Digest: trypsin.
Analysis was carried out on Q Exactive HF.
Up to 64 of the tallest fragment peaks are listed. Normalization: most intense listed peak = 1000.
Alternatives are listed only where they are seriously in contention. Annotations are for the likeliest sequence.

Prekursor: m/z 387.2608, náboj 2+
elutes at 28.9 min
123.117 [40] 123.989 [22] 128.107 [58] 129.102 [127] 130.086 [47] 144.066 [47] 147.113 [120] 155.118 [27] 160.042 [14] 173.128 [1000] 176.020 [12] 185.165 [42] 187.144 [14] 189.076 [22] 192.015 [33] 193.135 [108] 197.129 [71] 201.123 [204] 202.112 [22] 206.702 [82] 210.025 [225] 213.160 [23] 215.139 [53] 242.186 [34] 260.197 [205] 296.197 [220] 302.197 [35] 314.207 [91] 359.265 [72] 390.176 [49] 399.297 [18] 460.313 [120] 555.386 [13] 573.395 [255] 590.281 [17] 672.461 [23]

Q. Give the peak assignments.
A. y1-H2O at 129.10, y1-NH3 at 130.09, y1 at 147.11, a2 at 173.13, internal VI-CO at 185.17, internal IT-CO at 187.14, internal IT-H2O at 197.13, b2 at 201.12, internal VI at 213.16, internal IT at 215.14, y2-H2O at 242.19, y2 at 260.20, b3-H2O at 296.20, b3 at 314.21, y3 at 359.27, y4 at 460.31, y5-H2O at 555.39, y5 at 573.40, y6 at 672.46

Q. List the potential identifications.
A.
- TVITVLK (firm, 99%)

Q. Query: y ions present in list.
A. y1, y2, y3, y4, y5 and y6.

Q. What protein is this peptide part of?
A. HTH-type sugar sensing transcriptional regulator TrmBL1 (trmBL1, Q8U4G4), residues 266 to 272.